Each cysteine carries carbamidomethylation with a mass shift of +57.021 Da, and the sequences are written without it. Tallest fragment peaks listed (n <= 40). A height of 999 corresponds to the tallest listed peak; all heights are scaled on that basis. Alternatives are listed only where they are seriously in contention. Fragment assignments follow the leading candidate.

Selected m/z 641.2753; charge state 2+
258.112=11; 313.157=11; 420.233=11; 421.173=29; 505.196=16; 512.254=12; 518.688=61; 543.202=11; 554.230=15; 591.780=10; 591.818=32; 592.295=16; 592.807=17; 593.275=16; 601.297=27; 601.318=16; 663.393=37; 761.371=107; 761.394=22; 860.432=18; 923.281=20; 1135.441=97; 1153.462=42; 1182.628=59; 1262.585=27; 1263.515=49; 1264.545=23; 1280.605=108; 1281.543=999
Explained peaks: 1153.46 = y8 | 543.20 = b4 | 923.28 = b6 | 518.69 = b7^2 | 1135.44 = b8 | 592.30 = precursor-98^2 | 1281.54 = precursor
Call: KGNY(ph)HY(ph)LVK - highly likely
Mods: phosphorylation on Y4 and phosphorylation on Y6
Elemental formula: C53H82N14O19P2
Calculated monoisotopic mass: 1280.5356 Da
Bonds covered: 5 of 8
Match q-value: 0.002
Taxon: Homo sapiens
Precursor neutral mass: 1280.536 Da

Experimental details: Taxon: Homo sapiens. Sample conditions: strain: HEK293T; material: cell lysate; extract: TiO2 phosphopeptide enrichment. The proteins had been digested by trypsin.